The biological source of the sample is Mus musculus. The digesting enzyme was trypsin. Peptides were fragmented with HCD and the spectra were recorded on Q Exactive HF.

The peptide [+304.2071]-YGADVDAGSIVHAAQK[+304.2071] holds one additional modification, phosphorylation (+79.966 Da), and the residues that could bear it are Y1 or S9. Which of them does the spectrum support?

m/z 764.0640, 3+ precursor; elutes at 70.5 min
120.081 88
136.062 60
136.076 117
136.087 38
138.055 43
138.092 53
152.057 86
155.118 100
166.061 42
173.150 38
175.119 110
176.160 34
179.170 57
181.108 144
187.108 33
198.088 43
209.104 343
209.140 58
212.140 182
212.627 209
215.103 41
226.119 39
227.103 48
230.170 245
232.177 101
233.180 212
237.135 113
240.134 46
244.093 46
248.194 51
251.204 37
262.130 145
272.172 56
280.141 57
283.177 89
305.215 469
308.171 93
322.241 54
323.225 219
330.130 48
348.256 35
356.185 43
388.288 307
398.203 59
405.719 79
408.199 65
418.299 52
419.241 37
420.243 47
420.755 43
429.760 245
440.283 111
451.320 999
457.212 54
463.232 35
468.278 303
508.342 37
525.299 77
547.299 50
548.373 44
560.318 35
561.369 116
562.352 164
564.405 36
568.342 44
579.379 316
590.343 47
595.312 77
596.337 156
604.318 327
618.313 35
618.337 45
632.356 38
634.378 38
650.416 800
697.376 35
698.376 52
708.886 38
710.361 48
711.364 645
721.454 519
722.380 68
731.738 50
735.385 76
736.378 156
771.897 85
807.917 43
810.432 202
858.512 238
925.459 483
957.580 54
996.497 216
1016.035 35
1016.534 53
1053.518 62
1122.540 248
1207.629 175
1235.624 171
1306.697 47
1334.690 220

S9 bears the modification, and the peptide is [+304.2071]-YGADVDAGS[+79.9663]IVHAAQK[+304.2071]. Compatible with b1 at 468.278, b4 at 711.364 and b6 at 925.459: S9. Not compatible: Y1.

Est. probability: 0.99
Labelled peaks: 451.320 y1, 579.379 y2, 650.416 y3, 721.454 y4, 858.512 y5, 429.760 y5++, 957.580 y6, 468.278 b1, 525.299 b2, 596.337 b3, 711.364 b4, 810.432 b5, 925.459 b6, 996.497 b7, 1053.518 b8, 561.369 y2-H2O, 562.352 y2-NH3, 634.378 y10-H3PO4++, 1122.540 b9-H3PO4, 1235.624 b10-H3PO4, 1334.690 b11-H3PO4, 736.378 b12-H3PO4++, 771.897 b13-H3PO4++, 440.283 a1, 568.342 a3, 181.108 int. HA-CO, 187.108 int. DV-CO, 209.104 int. HA, 209.140 int. VH-CO, 215.103 int. DV, 237.135 int. VH, 244.093 int. GAD, 280.141 int. HAA, 308.171 int. VHA, 330.130 int. DVD, 408.199 int. HAAQ, 136.076 Y immonium, 305.215 whole tag